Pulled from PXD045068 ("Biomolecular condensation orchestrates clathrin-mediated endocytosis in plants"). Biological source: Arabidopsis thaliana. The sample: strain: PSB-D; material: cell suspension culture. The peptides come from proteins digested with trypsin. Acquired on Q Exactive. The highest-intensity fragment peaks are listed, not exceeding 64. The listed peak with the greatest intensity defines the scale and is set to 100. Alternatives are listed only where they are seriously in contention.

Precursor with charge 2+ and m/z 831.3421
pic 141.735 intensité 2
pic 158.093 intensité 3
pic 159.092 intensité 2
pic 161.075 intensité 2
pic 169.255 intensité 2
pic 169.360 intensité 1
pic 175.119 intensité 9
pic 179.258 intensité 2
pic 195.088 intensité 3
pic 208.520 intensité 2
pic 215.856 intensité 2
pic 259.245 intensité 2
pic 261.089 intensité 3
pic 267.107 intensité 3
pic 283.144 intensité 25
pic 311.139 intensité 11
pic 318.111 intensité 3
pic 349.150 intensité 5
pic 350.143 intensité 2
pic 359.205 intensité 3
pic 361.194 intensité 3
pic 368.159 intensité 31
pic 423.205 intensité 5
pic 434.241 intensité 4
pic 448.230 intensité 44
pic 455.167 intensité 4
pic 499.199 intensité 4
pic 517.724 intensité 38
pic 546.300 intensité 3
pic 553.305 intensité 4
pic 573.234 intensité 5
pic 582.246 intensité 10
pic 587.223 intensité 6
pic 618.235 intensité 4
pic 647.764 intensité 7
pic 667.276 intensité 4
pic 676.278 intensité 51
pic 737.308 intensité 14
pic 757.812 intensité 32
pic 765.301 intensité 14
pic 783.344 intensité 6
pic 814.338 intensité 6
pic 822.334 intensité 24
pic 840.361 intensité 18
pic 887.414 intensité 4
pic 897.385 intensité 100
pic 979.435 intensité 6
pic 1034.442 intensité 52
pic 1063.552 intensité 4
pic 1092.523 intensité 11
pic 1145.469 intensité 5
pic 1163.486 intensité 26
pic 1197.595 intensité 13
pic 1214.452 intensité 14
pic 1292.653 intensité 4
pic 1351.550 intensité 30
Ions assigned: {"897.385": "y8", "1034.442": "y9", "676.278": "y12^2", "448.230": "y3", "517.724": "y9^2", "757.812": "y13^2", "368.159": "b3", "1351.550": "y12", "1163.486": "y10", "283.144": "a2", "840.361": "y7", "765.301": "b6", "1214.452": "b11", "737.308": "a6", "311.139": "b2", "582.246": "y10^2", "175.119": "y1", "647.764": "y11^2", "783.344": "y6", "573.234": "y10-18^2", "1145.469": "y10-18", "667.276": "y12-18^2", "455.167": "int GMEH", "499.199": "b4", "318.111": "int GME", "195.088": "int HG", "361.194": "y2", "267.107": "int EH", "158.093": "y1-17", "261.089": "int ME", "159.092": "imm W"}
Best match: FYGMEHGGGYDSWR
How sure: firm
Modified residues: none; Elemental formula: C75H96N20O22S; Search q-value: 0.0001; Neutral mass: 1660.670 Da